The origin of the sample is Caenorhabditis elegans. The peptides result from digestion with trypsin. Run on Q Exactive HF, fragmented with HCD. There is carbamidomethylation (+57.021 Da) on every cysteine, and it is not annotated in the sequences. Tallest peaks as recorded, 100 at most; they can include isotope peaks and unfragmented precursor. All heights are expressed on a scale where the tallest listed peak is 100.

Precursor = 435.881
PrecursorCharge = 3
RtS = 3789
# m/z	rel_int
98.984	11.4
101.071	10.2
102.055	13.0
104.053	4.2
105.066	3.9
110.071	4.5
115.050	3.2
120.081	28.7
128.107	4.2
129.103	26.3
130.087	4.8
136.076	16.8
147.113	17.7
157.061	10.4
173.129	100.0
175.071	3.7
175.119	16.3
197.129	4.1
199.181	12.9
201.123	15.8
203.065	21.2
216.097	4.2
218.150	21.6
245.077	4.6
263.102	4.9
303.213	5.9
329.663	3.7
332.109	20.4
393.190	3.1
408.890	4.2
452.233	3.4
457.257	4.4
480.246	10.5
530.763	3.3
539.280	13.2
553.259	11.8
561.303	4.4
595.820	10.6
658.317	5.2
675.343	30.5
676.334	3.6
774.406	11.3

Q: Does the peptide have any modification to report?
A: Negative.

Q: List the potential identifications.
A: SISDEVNEEKR
Confidence: firm
Alternative assignments: nothing close

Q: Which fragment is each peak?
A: 173.129 a2; 675.343 y5; 203.065 internal SD; 332.109 internal SDE; 175.119 y1; 201.123 b2; 102.055 immonium E; 553.259 y9 2+; 774.406 y6; 303.213 y2; 658.317 y5-NH3; 245.077 internal DE; 561.303 y4; 329.663 y5-NH3 2+; 175.071 internal SD-CO; 452.233 y7 2+

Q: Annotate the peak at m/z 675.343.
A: The annotation at m/z 675.343 is y5, which stands for the last 5 residues (NEEKR), charge 1+.

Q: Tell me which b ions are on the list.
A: b2.

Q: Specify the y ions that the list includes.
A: y1, y2, y4, y5, y6, y7 and y9.

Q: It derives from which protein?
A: Large ribosomal subunit protein bL21m (mrpl-21, Q6A575), residues 48 to 58.